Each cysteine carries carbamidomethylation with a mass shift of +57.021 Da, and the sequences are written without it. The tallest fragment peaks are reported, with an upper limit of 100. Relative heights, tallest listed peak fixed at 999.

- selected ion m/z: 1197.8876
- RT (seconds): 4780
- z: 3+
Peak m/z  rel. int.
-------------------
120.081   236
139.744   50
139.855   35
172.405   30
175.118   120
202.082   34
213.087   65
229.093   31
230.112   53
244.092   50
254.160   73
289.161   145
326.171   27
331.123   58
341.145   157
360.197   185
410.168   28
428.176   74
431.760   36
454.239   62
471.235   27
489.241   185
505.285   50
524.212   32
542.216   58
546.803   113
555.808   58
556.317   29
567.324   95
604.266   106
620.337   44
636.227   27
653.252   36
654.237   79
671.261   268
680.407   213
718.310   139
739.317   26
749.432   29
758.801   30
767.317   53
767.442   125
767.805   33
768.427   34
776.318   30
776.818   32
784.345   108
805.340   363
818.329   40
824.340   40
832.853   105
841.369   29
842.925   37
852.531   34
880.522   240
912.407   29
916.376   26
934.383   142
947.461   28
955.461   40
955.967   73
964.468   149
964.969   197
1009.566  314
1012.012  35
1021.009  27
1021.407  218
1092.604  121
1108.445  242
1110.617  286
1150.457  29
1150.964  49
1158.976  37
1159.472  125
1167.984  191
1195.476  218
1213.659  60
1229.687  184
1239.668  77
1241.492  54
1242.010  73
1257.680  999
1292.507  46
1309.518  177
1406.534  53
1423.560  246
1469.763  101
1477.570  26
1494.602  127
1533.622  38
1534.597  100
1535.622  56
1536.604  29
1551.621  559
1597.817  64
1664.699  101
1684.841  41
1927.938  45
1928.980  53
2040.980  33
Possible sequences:
1) RPAEILSLETFPDQSNEIGANNSSSESNDEANR, 0.99
Elemental formula: C146H231N45O61 | Monoisotopic mass: 3590.6357 Da | Mass error: +1.5 ppm | From protein: Uncharacterized protein (AXG93_2584s1480, A0A176VGN8) | Order not shown by the fragments: R1-P2, A3-E4, P12-D13, N16-E17
What each peak is: 120.081 -> imm(F); 175.118 -> y(1)+; 202.082 -> internal-SN; 213.087 -> internal-PD; 229.093 -> internal-NN; 244.092 -> internal-DQ; 254.160 -> b(2)+; 289.161 -> y(2)+; 331.123 -> internal-DQS; 341.145 -> internal-PDQ; 360.197 -> y(3)+; 428.176 -> internal-PDQS; 431.760 -> b(8)-H2O++; 454.239 -> b(4)+; 471.235 -> y(4)-H2O+; 489.241 -> y(4)+; 505.285 -> b(9)++; 542.216 -> internal-PDQSN; 546.803 -> b(10)-H2O++; 555.808 -> b(10)++; 567.324 -> b(5)+; 604.266 -> y(5)+; 620.337 -> b(11)-H2O++; 671.261 -> internal-PDQSNE; 680.407 -> b(6)+; 718.310 -> y(6)+; 749.432 -> b(7)-H2O+; 767.317 -> y(15)-H2O++; 767.442 -> b(7)+; 767.805 -> y(15)-NH3++; 776.318 -> y(15)++; 776.818 -> y(15)++ isotope; 805.340 -> y(7)+; 824.340 -> y(16)-NH3++; 832.853 -> y(16)++; 842.925 -> b(15)++; 852.531 -> a(8)+; 880.522 -> b(8)+; 916.376 -> y(8)-H2O+; 934.383 -> y(8)+; 955.461 -> b(17)-H2O++; 955.967 -> b(17)-H2O++ isotope; 964.468 -> b(17)++; 964.969 -> b(17)++ isotope; 1009.566 -> b(9)+; 1012.012 -> b(18)-H2O++; 1021.009 -> b(18)++; 1021.407 -> y(9)+; 1092.604 -> b(10)-H2O+; 1108.445 -> y(10)+; 1110.617 -> b(10)+; 1158.976 -> y(22)-H2O++; 1159.472 -> y(22)-NH3++; 1167.984 -> y(22)++; 1195.476 -> y(11)+; 1229.687 -> a(11)+; 1239.668 -> b(11)-H2O+; 1257.680 -> b(11)+; 1292.507 -> y(12)-NH3+; 1309.518 -> y(12)+; 1406.534 -> y(13)-NH3+; 1423.560 -> y(13)+; 1469.763 -> b(13)+; 1477.570 -> y(14)-NH3+; 1494.602 -> y(14)+; 1533.622 -> y(15)-H2O+; 1534.597 -> y(15)-NH3+; 1551.621 -> y(15)+; 1597.817 -> b(14)+; 1664.699 -> y(16)+; 1684.841 -> b(15)+; 1927.938 -> b(17)+

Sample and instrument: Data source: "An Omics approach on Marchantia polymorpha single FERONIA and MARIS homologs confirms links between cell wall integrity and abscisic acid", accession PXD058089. Sample origin: Marchantia polymorpha. Conditions of this sample: run type: fraction series; material: thallus with rhizoids; pooled conditions: Tak-1, Tak-2, Mpfer-1, Mpmri-1; extract: strong cation exchange fractionation; fraction: SCX fraction 8. Proteolytic enzyme: trypsin. The measurements used Q Exactive Plus as the mass spectrometer and HCD for fragmentation.